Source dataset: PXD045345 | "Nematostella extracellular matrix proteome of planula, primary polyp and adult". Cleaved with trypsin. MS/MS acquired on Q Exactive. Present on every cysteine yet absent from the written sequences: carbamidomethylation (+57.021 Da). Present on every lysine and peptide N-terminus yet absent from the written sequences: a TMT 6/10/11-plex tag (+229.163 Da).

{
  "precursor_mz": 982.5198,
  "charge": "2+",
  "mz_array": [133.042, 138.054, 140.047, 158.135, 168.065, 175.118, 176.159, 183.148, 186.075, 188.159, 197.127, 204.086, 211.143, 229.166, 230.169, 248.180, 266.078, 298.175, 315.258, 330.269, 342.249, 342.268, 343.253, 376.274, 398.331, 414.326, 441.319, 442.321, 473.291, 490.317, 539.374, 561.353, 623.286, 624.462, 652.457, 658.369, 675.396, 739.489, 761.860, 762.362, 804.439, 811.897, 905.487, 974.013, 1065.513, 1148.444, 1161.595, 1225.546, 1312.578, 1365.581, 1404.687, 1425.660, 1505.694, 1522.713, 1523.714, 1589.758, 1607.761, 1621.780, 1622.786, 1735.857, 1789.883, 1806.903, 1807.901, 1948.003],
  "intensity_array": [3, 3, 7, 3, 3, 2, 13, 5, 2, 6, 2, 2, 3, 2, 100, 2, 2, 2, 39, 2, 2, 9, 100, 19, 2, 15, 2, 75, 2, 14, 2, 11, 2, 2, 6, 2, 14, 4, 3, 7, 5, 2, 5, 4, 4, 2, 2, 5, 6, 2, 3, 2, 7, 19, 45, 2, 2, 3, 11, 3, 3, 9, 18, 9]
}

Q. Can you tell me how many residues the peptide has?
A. 13 residues long.

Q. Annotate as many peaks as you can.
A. 133.042 = immonium C(cam) | 183.148 = internal PL-CO | 197.127 = internal VP | 211.143 = internal PL | 230.169 = intact tag | 298.175 = internal PLS | 315.258 = a1 | 343.253 = b1 | 376.274 = y1 | 414.326 = a2 | 442.321 = b2 | 473.291 = y2-NH3 | 490.317 = y2 | 539.374 = b3 | 561.353 = y3 | 624.462 = a4 | 652.457 = b4 | 658.369 = y4-NH3 | 675.396 = y4 | 739.489 = b5 | 761.860 = y11++ | 804.439 = y5 | 905.487 = y6 | 974.013 = p-NH3++ | 1065.513 = y7 | 1225.546 = y8 | 1312.578 = y9 | 1425.660 = y10 | 1505.694 = y11-NH3 | 1522.713 = y11 | 1621.780 = y12

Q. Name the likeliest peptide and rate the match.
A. IVPLSCCTENANK
Confidence: confident, 99%